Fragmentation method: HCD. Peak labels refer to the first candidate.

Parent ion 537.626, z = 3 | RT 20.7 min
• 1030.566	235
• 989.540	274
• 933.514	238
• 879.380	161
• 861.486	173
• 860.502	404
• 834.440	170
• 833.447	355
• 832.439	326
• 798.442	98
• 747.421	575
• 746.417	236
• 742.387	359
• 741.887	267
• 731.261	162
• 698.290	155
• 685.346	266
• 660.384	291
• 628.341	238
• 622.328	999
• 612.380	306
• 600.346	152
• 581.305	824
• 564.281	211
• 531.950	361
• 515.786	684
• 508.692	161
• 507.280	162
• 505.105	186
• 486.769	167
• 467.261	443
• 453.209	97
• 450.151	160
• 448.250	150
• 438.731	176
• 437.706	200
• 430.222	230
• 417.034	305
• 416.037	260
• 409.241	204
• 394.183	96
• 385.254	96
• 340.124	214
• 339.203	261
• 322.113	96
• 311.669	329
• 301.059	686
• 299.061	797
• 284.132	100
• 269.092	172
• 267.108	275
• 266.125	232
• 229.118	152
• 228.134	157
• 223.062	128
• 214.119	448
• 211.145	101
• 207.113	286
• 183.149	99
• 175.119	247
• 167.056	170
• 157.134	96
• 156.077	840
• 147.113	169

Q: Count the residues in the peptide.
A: 14 residues long.

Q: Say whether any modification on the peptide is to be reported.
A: None to report.

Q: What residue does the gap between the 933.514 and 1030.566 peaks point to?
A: Observed 97.052, residue mass 97.053, matched to proline (P).

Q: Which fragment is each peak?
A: 156.08: y1, 284.13: y2, 622.33: y5, 311.67: y5(2+), 933.51: y8, 467.26: y8(2+), 1030.57: y9, 515.79: y9(2+), 685.35: y12(2+), 741.89: y13(2+), 581.31: b5, 438.73: b8(2+), 989.54: b9, 600.35: b11(2+), 266.13: y2-18, 267.11: y2-17, 394.18: y3-18, 564.28: b5-17, 430.22: b8-17(2+), 531.95: precursor-17(3+), 183.15: int LP-28, 211.15: int LP, 322.11: int SDH-18, 339.20: int PLQ, 340.12: int SDH, 409.24: int PPTL, 453.21: int LSDH, 742.39: y13(2+) 13C

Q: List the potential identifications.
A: KLSDHPPTLPLQQH - 99%